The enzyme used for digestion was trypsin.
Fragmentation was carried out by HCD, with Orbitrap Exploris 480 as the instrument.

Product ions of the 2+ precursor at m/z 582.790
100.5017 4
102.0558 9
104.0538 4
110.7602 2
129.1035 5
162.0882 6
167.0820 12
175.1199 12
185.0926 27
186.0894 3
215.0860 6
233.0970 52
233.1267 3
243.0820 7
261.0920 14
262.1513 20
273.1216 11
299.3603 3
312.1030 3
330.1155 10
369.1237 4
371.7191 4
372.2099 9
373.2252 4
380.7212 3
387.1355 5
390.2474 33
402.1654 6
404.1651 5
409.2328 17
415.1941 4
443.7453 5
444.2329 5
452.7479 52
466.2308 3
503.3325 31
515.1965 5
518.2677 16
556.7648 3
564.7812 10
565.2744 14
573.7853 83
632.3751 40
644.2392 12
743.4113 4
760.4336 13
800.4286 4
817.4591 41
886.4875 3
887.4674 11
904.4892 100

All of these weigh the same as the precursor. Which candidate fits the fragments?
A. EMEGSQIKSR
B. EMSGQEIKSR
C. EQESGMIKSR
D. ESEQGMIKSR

It is B, EMSGQEIKSR. The matched b and y ions number 8 for A, 13 for B, 5 for C and 5 for D.

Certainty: almost certain, 99%
Fragment ions: 102.0558 a1; 104.0538 imm M; 175.1199 y1; 186.0894 int GQ; 233.0970 a2; 243.0820 b2-H2O; 261.0920 b2; 262.1513 y2; 273.1216 int SGQ; 330.1155 b3-H2O; 371.7191 y6-H2O^2; 372.2099 y6-NH3^2; 373.2252 y3-NH3; 380.7212 y6^2; 387.1355 b4-H2O; 390.2474 y3; 402.1654 int SGQE; 404.1651 int MSGQ; 409.2328 y7^2; 443.7453 y8-H2O^2; 444.2329 y8-NH3^2; 452.7479 y8^2; 503.3325 y4; 515.1965 b5-H2O; 518.2677 y9^2; 573.7853 precursor-H2O^2; 632.3751 y5; 644.2392 b6-H2O; 743.4113 y6-NH3; 760.4336 y6; 800.4286 y7-NH3; 817.4591 y7; 887.4674 y8-NH3; 904.4892 y8